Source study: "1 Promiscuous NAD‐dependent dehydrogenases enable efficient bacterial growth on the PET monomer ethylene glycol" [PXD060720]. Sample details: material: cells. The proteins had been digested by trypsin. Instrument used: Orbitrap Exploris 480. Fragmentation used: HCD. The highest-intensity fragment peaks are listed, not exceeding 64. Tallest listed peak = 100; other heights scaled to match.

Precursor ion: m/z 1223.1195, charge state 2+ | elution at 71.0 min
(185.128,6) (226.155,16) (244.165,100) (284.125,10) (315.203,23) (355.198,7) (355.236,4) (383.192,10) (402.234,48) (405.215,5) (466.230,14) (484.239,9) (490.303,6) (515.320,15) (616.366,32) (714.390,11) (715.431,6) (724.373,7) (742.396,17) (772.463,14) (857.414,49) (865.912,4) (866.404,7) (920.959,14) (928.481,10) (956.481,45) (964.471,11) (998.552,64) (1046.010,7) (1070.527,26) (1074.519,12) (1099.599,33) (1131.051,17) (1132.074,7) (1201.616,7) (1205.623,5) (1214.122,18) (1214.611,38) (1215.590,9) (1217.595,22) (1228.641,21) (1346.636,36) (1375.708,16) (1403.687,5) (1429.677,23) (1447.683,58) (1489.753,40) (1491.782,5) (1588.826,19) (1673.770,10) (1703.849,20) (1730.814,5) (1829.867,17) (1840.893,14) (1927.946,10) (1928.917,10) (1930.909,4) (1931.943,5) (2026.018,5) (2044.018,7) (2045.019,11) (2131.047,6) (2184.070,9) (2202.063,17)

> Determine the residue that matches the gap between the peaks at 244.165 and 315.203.
The gap is 71.038, which matches alanine (A), residue mass 71.037.

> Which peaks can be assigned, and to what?
y2 (244.165) | y10 (998.552) | b13 (1447.683) | b8 (857.414) | y4 (402.234) | b9 (956.481) | y14 (1489.753) | precursor-NH3++ (1214.611) | b12 (1346.636) | y11 (1099.599) | y6 (616.366) | b10 (1070.527) | b13-H2O (1429.677) | y3 (315.203) | b11 (1217.595) | y12 (1228.641) | y16 (1703.849) | y15 (1588.826) | precursor-H2O++ (1214.122) | b17 (1829.867) | b7 (742.396) | y21++ (1131.051) | b21 (2202.063) | y13 (1375.708) | y2-H2O (226.155) | y5 (515.320) | y17 (1840.893) | y17++ (920.959) | y8 (772.463) | y20++ (1074.519) | b19 isotope (2045.019) | y18++ (964.471) | a7 (714.390) | y18 (1927.946) | int(PEG) (284.125) | int(PEGV) (383.192) | b15 (1673.770) | b21-H2O (2184.070) | int(PEGVT) (484.239) | b7-H2O (724.373) | y19++ (1046.010) | b19 (2044.018) | b20 (2131.047) | b2 (185.128) | y7 (715.431) | int(ALGY) (405.215) | b19-H2O (2026.018) | b16 (1730.814) | b16++ (865.912) | b4 (355.236) | b18 (1930.909)

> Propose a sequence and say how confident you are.
LALGYSHDVNFETPEGVTISAPK (99%)

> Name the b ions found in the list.
b2, b4, b7, b8, b9, b10, b11, b12, b13, b15, b16, b17, b18, b19, b20 and b21.

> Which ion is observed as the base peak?
m/z 244.165 is assigned as y2, that is, the last 2 residues (PK), charge 1+.

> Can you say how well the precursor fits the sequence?
The calculated value is m/z 1223.1185, and the resulting error is +0.9 ppm.

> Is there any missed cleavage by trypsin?
Zero.